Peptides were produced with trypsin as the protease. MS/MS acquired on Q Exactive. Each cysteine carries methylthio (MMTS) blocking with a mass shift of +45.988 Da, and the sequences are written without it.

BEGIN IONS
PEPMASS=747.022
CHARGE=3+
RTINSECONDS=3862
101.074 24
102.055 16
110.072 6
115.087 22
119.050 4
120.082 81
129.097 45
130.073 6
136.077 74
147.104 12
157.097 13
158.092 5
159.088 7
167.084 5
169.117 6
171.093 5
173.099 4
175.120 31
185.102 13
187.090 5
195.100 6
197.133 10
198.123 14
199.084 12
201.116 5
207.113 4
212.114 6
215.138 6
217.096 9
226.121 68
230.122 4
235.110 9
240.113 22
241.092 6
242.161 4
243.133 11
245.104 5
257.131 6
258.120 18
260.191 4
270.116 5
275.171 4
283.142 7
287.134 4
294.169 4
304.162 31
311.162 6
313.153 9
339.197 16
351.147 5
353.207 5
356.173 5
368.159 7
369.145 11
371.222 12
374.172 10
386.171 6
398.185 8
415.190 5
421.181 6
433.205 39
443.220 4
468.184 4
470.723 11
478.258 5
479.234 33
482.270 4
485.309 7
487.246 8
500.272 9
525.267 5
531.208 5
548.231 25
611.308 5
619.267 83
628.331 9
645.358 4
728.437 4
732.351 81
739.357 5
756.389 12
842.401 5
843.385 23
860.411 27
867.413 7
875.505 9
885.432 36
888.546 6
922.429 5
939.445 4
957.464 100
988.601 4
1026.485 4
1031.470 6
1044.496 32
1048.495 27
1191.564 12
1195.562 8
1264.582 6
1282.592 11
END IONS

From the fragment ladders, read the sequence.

The precursor is at m/z 747.022, its charge is 3+, and its neutral mass is 2238.044 Da.

y series from the C-terminal end, starting value H2O + H+ (19.018):
y1 175.120: +156.102 = R
y2 304.162: +129.042 = E
y3 433.205: +129.043 = E
y4 548.231: +115.026 = D
y5 619.267: +71.036 = A
y6 732.351: +113.084 = L/I
y7 860.411: +128.060 = Q
y8 957.464: +97.053 = P
y9 1044.496: +87.032 = S
y10 1191.564: +147.068 = F
Last y ion to whole peptide (MH+): 1047.49 = an open gap

b ladder, starting at 1.007 for a proton, read from the N-terminus:
b? 500.272: +499.265 = an open gap
b? 628.331: +128.059 = Q
b? 756.389: +128.058 = Q
b? 885.432: +129.043 = E
b? 1048.495: +163.063 = Y
b? 1195.562: +147.067 = F
b? 1282.592: +87.030 = S

Sequence with mass gaps: [gap 499.265]QQEYFSPQLADEER. Read L as L or I.

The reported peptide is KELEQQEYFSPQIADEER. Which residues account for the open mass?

499.265 = KELE (calculated 499.264)
Its calculated mass is 2238.044 Da, and the precursor gives 2238.044.

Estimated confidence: high, 99%
Assigned peaks: 175.120 y1 +R | 304.162 y2 +E | 433.205 y3 +E | 548.231 y4 +D | 619.267 y5 +A | 732.351 y6 +I | 860.411 y7 +Q | 957.464 y8 +P | 479.234 y8++ | 1044.496 y9 +S | 1191.564 y10 +F | 500.272 b4 | 628.331 b5 +Q | 756.389 b6 +Q | 885.432 b7 +E | 443.220 b7++ | 1048.495 b8 +Y | 1195.562 b9 +F | 1282.592 b10 +S | 158.092 y1-NH3 | 287.134 y2-NH3 | 415.190 y3-H2O | 531.208 y4-NH3 | 842.401 y7-H2O | 843.385 y7-NH3 | 939.445 y8-H2O | 470.723 y8-NH3++ | 1026.485 y9-H2O | 611.308 b5-NH3 | 739.357 b6-NH3 | 867.413 b7-H2O | 1031.470 b8-NH3 | 1264.582 b10-H2O | 198.123 internal PQ-CO | 215.138 internal EL-CO | 226.121 internal PQ | 243.133 internal EL | 313.153 internal SPQ | 525.267 internal PQIAD | 102.055 immonium E | 120.082 immonium F | 136.077 immonium Y